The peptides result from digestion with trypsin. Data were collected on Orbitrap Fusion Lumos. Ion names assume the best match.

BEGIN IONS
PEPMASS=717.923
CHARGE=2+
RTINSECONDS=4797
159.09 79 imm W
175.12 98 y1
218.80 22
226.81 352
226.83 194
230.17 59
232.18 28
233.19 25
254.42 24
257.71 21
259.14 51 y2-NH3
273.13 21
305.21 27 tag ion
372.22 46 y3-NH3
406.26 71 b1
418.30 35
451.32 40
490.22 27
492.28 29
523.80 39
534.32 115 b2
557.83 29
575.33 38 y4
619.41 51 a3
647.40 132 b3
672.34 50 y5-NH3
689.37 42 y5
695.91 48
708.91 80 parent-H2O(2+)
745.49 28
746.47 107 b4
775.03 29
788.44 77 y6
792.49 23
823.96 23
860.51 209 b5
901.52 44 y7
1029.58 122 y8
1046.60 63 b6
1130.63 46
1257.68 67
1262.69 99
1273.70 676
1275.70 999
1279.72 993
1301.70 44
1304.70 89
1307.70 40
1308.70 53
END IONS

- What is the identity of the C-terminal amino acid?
  Arginine, R.

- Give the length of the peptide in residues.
  The peptide has 9 residues.

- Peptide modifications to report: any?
  Yes (a TMTpro tag on the N-terminus).

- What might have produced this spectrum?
  #1 (tmtpro)-TQIVNWLTR [very high]

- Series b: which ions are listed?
  b1, b2, b3, b4, b5 and b6.

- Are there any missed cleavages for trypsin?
  None present.

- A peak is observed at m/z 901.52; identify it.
  At m/z 901.52 the ion is y7, which denotes the last 7 residues (IVNWLTR), charge 1+.